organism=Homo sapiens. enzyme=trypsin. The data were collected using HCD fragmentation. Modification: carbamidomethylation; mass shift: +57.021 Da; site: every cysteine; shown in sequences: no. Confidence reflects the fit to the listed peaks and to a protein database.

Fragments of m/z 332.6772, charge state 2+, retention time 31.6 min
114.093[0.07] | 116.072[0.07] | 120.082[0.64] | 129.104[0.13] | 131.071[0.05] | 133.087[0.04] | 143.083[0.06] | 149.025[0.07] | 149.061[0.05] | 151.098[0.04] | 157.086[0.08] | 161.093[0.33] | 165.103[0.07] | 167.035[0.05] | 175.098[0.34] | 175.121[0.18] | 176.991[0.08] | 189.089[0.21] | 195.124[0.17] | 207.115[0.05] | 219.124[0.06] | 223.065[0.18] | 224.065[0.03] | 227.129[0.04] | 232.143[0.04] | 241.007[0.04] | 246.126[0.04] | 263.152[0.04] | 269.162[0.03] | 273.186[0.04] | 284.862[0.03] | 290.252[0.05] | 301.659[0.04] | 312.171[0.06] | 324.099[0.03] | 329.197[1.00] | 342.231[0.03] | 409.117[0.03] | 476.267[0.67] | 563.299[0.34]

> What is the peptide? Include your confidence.
1) TSFPGR: 99%

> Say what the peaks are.
imm(F) (120.082), a2 (161.093), y1 (175.121), b2 (189.089), y2 (232.143), y3-NH3 (312.171), y3 (329.197), y4 (476.267), y5 (563.299)

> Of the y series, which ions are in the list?
y1, y2, y3, y4 and y5.

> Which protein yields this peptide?
L-aminoadipate-semialdehyde dehydrogenase-phosphopantetheinyl transferase (AASDHPPT, Q9NRN7), residues 133 to 138.

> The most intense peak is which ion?
m/z 329.197: y3, the last 3 residues (PGR), charge 1+.